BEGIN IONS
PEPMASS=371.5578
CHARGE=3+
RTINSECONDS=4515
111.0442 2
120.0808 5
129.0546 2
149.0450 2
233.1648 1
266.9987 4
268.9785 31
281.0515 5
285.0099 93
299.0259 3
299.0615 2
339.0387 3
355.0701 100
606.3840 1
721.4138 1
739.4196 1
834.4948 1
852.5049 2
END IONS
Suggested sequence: FLLQRVHSL
Confidence: 90%
Could also be: none close
Elemental formula: C52H85N15O12 | Precursor mass error: +1.2 ppm | Cleavages seen: 2 of 8 | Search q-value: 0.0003 | Organism: Homo sapiens | Order not fixed by the main ion series: F1-L2, Q4-L9
Peak assignments:
120.0808,F immonium
233.1648,a2
721.4138,y6-H2O
739.4196,y6
834.4948,y7-H2O
852.5049,y7

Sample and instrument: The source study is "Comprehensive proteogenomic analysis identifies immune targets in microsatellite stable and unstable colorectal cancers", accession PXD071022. The biological source of the sample is Homo sapiens. HLA class I immunopeptidomics of primary colorectal tumours was combined with matched RNA-seq. The aim was to find tumour-associated and aberrantly expressed tumour-specific antigens, and to test whether microsatellite-stable tumours are antigen poor compared with microsatellite-unstable ones. Each tumour gave one immunoprecipitation, injected twice. Sample details: material: primary tumor tissue (rectum); clinical group: rectum adenocarcinoma; extract: HLA class I peptides (W6/32 immunoprecipitation). There was no protease digestion in this experiment. Data acquired on Orbitrap Ascend.